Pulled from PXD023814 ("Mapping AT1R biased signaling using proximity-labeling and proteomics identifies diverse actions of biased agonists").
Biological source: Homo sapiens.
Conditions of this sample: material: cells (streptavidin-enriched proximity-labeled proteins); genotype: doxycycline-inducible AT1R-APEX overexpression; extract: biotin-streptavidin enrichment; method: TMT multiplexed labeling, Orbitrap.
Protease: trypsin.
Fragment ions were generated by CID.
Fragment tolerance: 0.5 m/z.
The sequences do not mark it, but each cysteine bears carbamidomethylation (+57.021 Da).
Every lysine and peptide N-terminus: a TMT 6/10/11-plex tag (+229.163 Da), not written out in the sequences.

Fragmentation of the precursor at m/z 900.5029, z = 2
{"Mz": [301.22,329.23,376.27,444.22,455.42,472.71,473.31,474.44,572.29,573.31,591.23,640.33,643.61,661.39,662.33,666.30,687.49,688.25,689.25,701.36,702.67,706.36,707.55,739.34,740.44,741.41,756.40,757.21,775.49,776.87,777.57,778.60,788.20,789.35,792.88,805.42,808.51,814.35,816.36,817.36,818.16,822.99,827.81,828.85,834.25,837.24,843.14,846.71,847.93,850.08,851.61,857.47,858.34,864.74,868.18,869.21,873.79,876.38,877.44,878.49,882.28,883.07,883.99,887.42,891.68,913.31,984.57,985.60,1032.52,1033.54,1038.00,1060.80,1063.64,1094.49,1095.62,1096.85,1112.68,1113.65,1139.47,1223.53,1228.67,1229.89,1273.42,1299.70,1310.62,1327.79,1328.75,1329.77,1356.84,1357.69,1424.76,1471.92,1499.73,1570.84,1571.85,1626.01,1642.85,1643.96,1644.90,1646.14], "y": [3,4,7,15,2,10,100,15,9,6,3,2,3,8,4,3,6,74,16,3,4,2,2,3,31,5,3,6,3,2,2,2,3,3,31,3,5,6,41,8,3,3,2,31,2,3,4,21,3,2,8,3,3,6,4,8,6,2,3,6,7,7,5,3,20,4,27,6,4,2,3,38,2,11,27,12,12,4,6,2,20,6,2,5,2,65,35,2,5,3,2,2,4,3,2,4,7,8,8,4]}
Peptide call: VDEDQPFPAVPK
Confidence in the match: 99%
PTMs: only the fixed ones
Chemical formula: C77[13C]8H132N16[15N]2O24
Cleavages seen: 9 of 11
Source protein: Beta-galactosidase (lacZ, P00722)
Residues: 507-518
Peak assignments: [(301.22, "a1+"), (329.23, "b1+"), (376.27, "y1+"), (444.22, "b2+"), (473.31, "y2+"), (474.44, "y2+ isotope"), (572.29, "y3+"), (573.31, "b3+"), (688.25, "b4+"), (689.25, "b4+ isotope"), (740.44, "y5+"), (741.41, "y5+ isotope"), (816.36, "b5+"), (817.36, "b5+ isotope"), (891.68, "parent-H2O++"), (984.57, "y7+"), (985.60, "y7+ isotope"), (1032.52, "a7+"), (1095.62, "y8-NH3+"), (1112.68, "y8+"), (1113.65, "y8+ isotope"), (1139.47, "b8-H2O+"), (1228.67, "b9+"), (1299.70, "a10+"), (1310.62, "b10-NH3+"), (1327.79, "b10+"), (1328.75, "b10+ isotope"), (1356.84, "y10+"), (1357.69, "y10+ isotope"), (1424.76, "b11+")]